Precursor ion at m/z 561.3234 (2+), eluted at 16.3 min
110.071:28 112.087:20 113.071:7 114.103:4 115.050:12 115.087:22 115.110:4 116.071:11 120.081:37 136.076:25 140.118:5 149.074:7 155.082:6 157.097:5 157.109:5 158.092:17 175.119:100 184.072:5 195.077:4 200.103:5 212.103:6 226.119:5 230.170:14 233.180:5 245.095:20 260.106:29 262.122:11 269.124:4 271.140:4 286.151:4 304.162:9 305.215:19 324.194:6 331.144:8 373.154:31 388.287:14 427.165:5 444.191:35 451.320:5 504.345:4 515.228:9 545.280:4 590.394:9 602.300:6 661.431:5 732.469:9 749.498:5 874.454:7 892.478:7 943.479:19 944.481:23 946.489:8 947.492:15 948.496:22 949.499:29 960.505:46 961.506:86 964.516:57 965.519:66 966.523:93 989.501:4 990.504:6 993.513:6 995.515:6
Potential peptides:
* [Acetyl]-AMQAAK[TMTpro]R (very strong, 99%)
Modifications: acetylation on the N-terminus and a TMTpro tag on K6; Theoretical neutral mass: 1120.6348 Da; Precursor error: -2.2 ppm; Intensity explained: 27%; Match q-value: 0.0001; Protein match: Splicing factor 3B subunit 6 (SF3B6, Q9Y3B4); Protein positions: 2-8; Residues whose order the peaks leave open: A1-M2
Peak labels:
110.071 28 none
112.087 20 imm(R-17)
113.071 7 none
114.103 4 none
115.050 12 none
115.087 22 none
115.110 4 none
116.071 11 none
120.081 37 none
136.076 25 none
140.118 5 none
149.074 7 none
155.082 6 none
157.097 5 none
157.109 5 y1-18
158.092 17 y1-17
175.119 100 y1
184.072 5 none
195.077 4 none
200.103 5 none
212.103 6 none
226.119 5 none
230.170 14 none
233.180 5 none
245.095 20 b2
260.106 29 none
262.122 11 none
269.124 4 none
271.140 4 internal-QAA
286.151 4 none
304.162 9 none
305.215 19 cleaved tag
324.194 6 none
331.144 8 internal-MQA
373.154 31 b3
388.287 14 none
427.165 5 b4-17
444.191 35 b4
451.320 5 none
504.345 4 none
515.228 9 b5
545.280 4 none
590.394 9 y2-17
602.300 6 none
661.431 5 y3-17
732.469 9 y4-17
749.498 5 y4
874.454 7 none
892.478 7 none
943.479 19 none
944.481 23 none
946.489 8 none
947.492 15 none
948.496 22 none
949.499 29 none
960.505 46 none
961.506 86 none
964.516 57 none
965.519 66 none
966.523 93 none
989.501 4 none
990.504 6 none
993.513 6 none
995.515 6 none

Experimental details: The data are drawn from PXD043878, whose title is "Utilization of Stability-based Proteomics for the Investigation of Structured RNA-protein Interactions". Material from Homo sapiens was analysed. Sample details: strain: LNCaP; material: nuclear lysate. The peptides come from proteins digested with trypsin. Fragment spectra were generated by HCD and measured on Orbitrap Exploris 480.